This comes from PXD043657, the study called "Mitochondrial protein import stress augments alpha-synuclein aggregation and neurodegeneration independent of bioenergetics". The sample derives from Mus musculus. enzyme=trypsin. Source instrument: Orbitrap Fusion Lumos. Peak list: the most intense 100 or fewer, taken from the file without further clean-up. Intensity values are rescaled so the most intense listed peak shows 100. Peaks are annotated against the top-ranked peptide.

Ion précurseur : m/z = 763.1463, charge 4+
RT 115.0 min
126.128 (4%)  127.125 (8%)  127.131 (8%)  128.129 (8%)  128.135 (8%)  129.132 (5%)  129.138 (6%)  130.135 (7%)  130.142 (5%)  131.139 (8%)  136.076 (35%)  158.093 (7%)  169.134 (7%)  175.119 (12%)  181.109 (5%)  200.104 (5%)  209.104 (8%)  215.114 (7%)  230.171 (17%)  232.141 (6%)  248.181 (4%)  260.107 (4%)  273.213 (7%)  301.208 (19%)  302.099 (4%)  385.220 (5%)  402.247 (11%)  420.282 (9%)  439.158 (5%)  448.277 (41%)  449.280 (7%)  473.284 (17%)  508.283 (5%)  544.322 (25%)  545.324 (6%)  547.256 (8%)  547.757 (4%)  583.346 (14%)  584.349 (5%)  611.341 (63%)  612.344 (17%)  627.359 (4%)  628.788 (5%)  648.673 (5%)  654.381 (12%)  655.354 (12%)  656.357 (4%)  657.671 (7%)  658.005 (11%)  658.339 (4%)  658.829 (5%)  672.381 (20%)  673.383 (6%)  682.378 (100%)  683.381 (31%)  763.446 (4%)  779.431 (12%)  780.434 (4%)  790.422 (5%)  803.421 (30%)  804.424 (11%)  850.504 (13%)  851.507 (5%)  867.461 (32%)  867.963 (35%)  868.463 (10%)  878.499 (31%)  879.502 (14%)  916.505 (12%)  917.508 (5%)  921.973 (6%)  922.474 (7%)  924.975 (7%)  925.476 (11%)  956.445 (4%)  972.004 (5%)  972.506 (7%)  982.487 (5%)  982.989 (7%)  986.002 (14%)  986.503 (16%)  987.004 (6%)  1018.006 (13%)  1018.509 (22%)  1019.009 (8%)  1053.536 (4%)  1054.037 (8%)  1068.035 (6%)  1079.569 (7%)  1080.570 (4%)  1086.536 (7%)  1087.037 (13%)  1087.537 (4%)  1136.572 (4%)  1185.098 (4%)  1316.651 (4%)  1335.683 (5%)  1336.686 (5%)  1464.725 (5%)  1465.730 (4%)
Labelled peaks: y1 +R (175.119); y2 +G (232.141); y4 +GL (402.247); y5 +A (473.284); y6 +A (544.322); y7 +Q (672.381); y8 +M (803.421); y9 +L (916.505); y10 +Y (1079.569); y13 +GAQ (1335.683); y14 +E (1464.725); y16²⁺ +LR (867.461); y17²⁺ +D (924.975); y18²⁺ +D (982.487); y19²⁺ +A (1018.006); y20²⁺ +H (1086.536); b1 +[+229.1629]-A (301.208); b2 +F (448.277); b3 +Y (611.341); b4 +A (682.378); b5 +P (779.431); b6 +V (878.499); b7²⁺ +H (508.283); b10 +ADD (1316.651); b10²⁺ (658.829); b15²⁺ (921.973); b16²⁺ +Q (986.002); b16³⁺ (657.671); y1-NH3 (158.093); y2-NH3 (215.114); y4-NH3 (385.220); y7-NH3 (655.354); a1 (273.213); a2 (420.282); a3 (583.346); a4 (654.381); a6 (850.504); HA-CO internal (181.109); AQ internal (200.104); HA internal (209.104); MQ internal (260.107); ADD internal (302.099); HADD internal (439.158); immonium Y (136.076); tag ion (230.171); tag reporter (126.128); tag reporter (127.125); tag reporter (127.131); tag reporter (128.129); tag reporter (128.135); tag reporter (129.132); tag reporter (129.138); tag reporter (130.135); tag reporter (130.142); tag reporter (131.139); b2+i (449.280); y6+i (545.324); a3+i (584.349); b3+i (612.344); y7-NH3+i (656.357); b16³⁺+i (658.005); b16³⁺+2i (658.339); y7+i (673.383); b4+i (683.381); b5+i (780.434); y8+i (804.424); a6+i (851.507); y16²⁺+i (867.963); y16²⁺+2i (868.463); b6+i (879.502); y9+i (917.508); b15²⁺+i (922.474); y17²⁺+i (925.476); y18²⁺+i (982.989); b16²⁺+i (986.503); b16²⁺+2i (987.004); y19²⁺+i (1018.509); y19²⁺+2i (1019.009); y10+i (1080.570); y20²⁺+i (1087.037); y20²⁺+2i (1087.537); y13+i (1336.686); y14+i (1465.730)
Rank 1: [+229.1629]-AFYAPVHADDLREGAQYLMQAAGLGR
Reliability: 0.99
Mods: a TMT 6/10/11-plex tag on the N-terminus
Calculated mass: 3048.5443 Da
Precursor mass error: +3.9 ppm
Bonds covered: 22 of 25
From protein: Solute carrier family 12 member 2 (Slc12a2, P55012)
Observed mass: 3048.556 Da